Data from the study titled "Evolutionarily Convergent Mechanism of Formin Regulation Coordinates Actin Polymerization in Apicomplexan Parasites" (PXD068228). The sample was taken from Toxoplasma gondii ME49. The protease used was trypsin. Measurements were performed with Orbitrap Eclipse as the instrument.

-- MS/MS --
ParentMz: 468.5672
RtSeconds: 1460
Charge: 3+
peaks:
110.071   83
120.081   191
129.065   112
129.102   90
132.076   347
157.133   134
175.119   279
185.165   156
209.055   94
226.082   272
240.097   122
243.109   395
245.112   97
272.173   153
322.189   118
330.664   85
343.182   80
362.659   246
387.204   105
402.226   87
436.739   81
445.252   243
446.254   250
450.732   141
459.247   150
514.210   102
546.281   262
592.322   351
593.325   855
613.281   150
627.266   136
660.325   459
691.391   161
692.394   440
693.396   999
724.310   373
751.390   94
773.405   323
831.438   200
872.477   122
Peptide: QQM[+15.9949]GAVLNSHFR
Probability: 0.99
Precursor mass error: +1.6 ppm
Intensity explained: 29%
Backbone bonds with an ion: 7 of 11
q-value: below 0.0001
Protein's organism: Toxoplasma gondii
Peak identities: 660.325 y5, 773.405 y6, 175.119 y1, 546.281 y4, 120.081 imm(F), 459.247 y3, 613.281 b6-H2O, 240.097 b2-NH3, 872.477 y7, 322.189 y2, 387.204 y6++, 514.210 b5-H2O, 330.664 y5++, 110.071 imm(H), 436.739 y7++